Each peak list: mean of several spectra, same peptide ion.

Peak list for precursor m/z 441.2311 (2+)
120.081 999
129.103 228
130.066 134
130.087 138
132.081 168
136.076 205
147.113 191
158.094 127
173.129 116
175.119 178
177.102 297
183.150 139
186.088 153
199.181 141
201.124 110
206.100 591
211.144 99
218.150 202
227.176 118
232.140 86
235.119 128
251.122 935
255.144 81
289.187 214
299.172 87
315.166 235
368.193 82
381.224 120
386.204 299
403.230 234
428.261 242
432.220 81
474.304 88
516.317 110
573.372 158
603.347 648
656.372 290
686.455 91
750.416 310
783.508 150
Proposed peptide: MFSLNAAK
ID confidence: 99%
Modifications: none
Elemental formula: C39H64N10O11S
Matched intensity: 58%
Cleavages seen: 7 of 7
Residues the ladder does not order: none
What each peak is: 120.081 = imm(F) | 129.103 = y1-H2O | 130.087 = y1-NH3 | 147.113 = y1 | 158.094 = internal NA-CO | 186.088 = internal NA | 201.124 = y2-NH3 | 218.150 = y2 | 251.122 = a2 | 289.187 = y3 | 299.172 = internal LNA | 315.166 = internal SLN | 386.204 = y4-NH3 | 403.230 = y4 | 516.317 = y5 | 603.347 = y6 | 750.416 = y7

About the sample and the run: Source organism: Escherichia coli. The data were collected using HCD fragmentation.